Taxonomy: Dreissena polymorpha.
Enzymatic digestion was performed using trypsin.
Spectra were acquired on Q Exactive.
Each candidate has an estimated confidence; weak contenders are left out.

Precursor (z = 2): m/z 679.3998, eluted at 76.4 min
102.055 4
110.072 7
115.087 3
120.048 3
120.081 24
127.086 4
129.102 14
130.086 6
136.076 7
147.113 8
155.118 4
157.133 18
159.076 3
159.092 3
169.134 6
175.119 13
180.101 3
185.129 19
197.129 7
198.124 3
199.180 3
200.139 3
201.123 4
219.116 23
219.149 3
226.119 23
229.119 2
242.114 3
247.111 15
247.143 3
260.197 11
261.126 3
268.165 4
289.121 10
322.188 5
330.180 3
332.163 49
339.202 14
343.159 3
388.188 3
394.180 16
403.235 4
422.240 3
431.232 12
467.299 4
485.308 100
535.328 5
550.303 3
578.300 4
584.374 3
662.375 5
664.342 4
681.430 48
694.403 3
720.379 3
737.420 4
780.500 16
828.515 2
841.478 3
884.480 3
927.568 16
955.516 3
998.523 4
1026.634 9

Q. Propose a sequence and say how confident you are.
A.
#1 AIM[+15.9949]VFVPVPQLK (99%)

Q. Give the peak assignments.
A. 120.081 -> imm(F), 129.102 -> y1-H2O, 130.086 -> y1-NH3, 147.113 -> y1, 157.133 -> a2, 169.134 -> internal VP-CO, 185.129 -> b2, 197.129 -> internal VP, 198.124 -> internal PQ-CO, 219.116 -> internal M[+15.9949]V-CO, 219.149 -> internal VF-CO, 226.119 -> internal PQ, 247.111 -> internal M[+15.9949]V, 247.143 -> internal VF, 260.197 -> y2, 261.126 -> internal IM[+15.9949], 268.165 -> b3-CH4SO, 332.163 -> b3, 339.202 -> internal PQL, 394.180 -> internal M[+15.9949]VF, 403.235 -> a4, 422.240 -> internal PVPQ, 431.232 -> b4, 467.299 -> y4-H2O, 485.308 -> y4, 550.303 -> a5, 578.300 -> b5, 584.374 -> y5, 681.430 -> y6, 780.500 -> y7, 927.568 -> y8, 1026.634 -> y9

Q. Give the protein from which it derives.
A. 40S ribosomal protein S7 (DPMN_084510, A0A9D3YB52), residues 58 to 69.

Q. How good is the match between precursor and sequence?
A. Since the calculated m/z is 679.3992, the error works out to +0.8 ppm.